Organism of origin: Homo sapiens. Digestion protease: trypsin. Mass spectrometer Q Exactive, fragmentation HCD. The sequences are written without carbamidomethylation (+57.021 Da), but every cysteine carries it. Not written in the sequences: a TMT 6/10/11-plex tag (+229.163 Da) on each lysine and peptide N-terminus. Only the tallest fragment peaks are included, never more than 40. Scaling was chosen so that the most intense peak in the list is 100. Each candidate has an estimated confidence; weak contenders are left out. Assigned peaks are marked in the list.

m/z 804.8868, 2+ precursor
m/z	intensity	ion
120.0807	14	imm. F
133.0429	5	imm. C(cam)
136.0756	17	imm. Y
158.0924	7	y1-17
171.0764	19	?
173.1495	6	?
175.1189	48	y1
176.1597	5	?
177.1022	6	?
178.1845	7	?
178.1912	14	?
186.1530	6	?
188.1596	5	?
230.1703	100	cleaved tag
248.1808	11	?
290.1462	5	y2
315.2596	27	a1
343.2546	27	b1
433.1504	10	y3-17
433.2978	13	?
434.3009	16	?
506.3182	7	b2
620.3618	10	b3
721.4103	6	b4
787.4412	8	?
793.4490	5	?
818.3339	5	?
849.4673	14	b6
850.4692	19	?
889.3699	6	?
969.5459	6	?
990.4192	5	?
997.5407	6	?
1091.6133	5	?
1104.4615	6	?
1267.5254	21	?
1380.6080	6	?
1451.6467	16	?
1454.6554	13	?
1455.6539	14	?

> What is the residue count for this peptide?
The peptide has 11 residues.

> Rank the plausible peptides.
IYNTAGFYCDR
Confidence in the match: 0.99
Alternatives: n/a

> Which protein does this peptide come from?
Laminin subunit gamma-1 (LAMC1, P11047), residues 853 to 863.

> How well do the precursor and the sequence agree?
Error -0.9 ppm vs. calculated m/z 804.8875.